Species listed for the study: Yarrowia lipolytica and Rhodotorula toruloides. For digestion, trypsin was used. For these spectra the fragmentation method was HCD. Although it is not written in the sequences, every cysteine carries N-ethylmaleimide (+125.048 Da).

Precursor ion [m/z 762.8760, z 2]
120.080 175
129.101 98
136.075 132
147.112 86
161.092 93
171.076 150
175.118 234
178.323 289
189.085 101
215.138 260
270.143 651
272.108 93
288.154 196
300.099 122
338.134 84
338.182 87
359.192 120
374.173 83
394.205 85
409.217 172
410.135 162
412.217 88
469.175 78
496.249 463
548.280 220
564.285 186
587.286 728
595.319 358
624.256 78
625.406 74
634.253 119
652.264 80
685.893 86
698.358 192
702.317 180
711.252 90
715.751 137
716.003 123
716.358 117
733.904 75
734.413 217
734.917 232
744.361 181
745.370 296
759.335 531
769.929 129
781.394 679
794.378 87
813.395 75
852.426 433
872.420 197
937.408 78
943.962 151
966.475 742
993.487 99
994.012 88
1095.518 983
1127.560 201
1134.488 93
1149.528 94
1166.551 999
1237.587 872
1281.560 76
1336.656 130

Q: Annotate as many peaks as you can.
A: y1 +R (175.118); y2 +Y (338.182); y3 +A (409.217); y4 +S (496.249); y5 +V (595.319); y6 +W (781.394); y7 +A (852.426); y8 +N (966.475); y9 +E (1095.518); y10 +A (1166.551); y11 +A (1237.587); y12 +V (1336.656); b2 +ST (189.085); b3 +V (288.154); b4 +A (359.192); y10-NH3 (1149.528); b2-H2O (171.076); b3-H2O (270.143); b5-H2O (412.217); a2 (161.092); immonium Y (136.075)

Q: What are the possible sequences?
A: STVAAENAWVSAYR [99%]

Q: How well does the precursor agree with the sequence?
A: Error in ppm: +0.4 (calculated m/z 762.8757).

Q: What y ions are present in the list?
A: y1, y2, y3, y4, y5, y6, y7, y8, y9, y10, y11 and y12.

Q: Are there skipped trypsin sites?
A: No, none.

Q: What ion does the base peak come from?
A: m/z 1166.551 represents y10, namely the last 10 residues (AENAWVSAYR), charge 1+.